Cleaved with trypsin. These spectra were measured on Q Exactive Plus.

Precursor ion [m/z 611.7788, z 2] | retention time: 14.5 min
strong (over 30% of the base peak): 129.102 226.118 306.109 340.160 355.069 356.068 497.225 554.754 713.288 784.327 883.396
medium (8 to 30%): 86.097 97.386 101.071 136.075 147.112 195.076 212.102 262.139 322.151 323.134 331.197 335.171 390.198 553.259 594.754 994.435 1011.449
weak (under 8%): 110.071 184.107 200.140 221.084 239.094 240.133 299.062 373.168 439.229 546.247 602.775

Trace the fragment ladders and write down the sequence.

For precursor m/z 611.7788 and charge 2+: neutral mass 1221.543 Da.

The y ladder begins at 19.018 (water plus a proton) and is read from the C-terminus:
y1 147.112: +128.094 = K
y2 262.139: +115.027 = D
y3 390.198: +128.059 = Q
y4 553.259: +163.061 = Y
y5 713.288: +160.029 = C(+57.02)
y6 784.327: +71.039 = A
y7 883.396: +99.069 = V
y8 1011.449: +128.053 = Q
MH+ exceeds the last y ion by 211.10, corresponding to a mass that would fit N + P

b ladder, read from the N-terminal end, beginning with a proton (1.007):
b2 212.102: +211.095 = a mass that would fit N + P
b3 340.160: +128.058 = Q
b4 439.229: +99.069 = V

Combined: (211.095 Da)QVAC[Carbamidomethyl]YQDK. These steps give only the mass of each gap.

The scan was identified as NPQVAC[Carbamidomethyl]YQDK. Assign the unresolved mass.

- NP: calculated 211.096, observed 211.095
Total: 1221.545 Da calculated, 1221.543 Da from the precursor.

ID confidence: secure, 99%
Peak annotations: y1 = 147.112 | y2 = 262.139 | y3 = 390.198 | y4 = 553.259 | y5 = 713.288 | y6 = 784.327 | y7 = 883.396 | y8 = 1011.449 | y9^2 = 554.754 | b2 = 212.102 | b3 = 340.160 | b4 = 439.229 | y1-H2O = 129.102 | y3-NH3 = 373.168 | y8-NH3 = 994.435 | y8-H2O^2 = 497.225 | y9-NH3^2 = 546.247 | b2-NH3 = 195.076 | b3-H2O = 322.151 | b3-NH3 = 323.134 | a2 = 184.107 | precursor-H2O^2 = 602.775 | int PQ = 226.118 | imm(Q) = 101.071 | imm(Y) = 136.075